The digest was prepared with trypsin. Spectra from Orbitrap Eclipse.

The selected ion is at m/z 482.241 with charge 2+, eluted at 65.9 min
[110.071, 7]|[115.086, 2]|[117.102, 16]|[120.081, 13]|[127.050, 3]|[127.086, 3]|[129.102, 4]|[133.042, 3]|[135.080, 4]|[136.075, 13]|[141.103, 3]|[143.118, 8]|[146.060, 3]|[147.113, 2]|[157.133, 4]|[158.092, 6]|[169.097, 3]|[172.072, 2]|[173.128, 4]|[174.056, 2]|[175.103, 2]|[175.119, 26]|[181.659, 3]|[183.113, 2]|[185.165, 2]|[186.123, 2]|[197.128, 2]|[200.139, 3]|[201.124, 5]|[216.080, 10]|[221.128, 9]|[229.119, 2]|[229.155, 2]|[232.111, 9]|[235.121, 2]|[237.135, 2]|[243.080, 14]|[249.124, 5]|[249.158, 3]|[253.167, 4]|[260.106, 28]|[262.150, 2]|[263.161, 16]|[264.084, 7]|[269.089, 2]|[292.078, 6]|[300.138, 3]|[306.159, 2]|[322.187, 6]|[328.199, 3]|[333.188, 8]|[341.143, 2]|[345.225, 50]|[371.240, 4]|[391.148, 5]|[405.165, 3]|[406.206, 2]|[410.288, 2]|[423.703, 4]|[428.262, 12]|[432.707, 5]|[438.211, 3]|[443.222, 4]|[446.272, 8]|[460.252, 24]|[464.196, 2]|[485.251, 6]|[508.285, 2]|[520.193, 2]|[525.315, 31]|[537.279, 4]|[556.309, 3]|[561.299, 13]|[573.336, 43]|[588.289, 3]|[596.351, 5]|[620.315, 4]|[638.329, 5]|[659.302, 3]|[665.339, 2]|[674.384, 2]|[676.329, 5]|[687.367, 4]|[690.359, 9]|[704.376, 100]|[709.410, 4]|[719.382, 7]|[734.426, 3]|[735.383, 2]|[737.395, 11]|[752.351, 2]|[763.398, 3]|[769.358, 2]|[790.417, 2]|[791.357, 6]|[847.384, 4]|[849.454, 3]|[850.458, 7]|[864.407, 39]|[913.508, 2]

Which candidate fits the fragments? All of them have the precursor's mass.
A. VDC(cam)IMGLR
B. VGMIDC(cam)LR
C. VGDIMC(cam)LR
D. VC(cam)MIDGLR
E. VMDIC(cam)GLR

D, which is VC(cam)MIDGLR. b and y ions matched: 4 for A, 3 for B, 3 for C, 9 for D and 4 for E.

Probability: 99%
Identified fragments: 175.119 y1, 345.225 y3, 460.252 y4, 573.336 y5, 704.376 y6, 864.407 y7, 432.707 y7++, 260.106 b2, 391.148 b3, 158.092 y1-NH3, 328.199 y3-NH3, 443.222 y4-NH3, 556.309 y5-NH3, 847.384 y7-NH3, 423.703 y7-H2O++, 232.111 a2, 201.124 int ID-CO, 229.119 int ID, 264.084 int C(cam)M-CO, 292.078 int C(cam)M, 405.165 int C(cam)MI, 520.193 int C(cam)MID, 133.042 imm(C(cam))
Probably mixed in: GSGVHVTVLAPGPVR (3+), giving 371.240 y3, 428.262 y4, 438.211 b5, 525.315 y5, 537.279 b6, 596.351 y6, 638.329 b7, 737.395 b8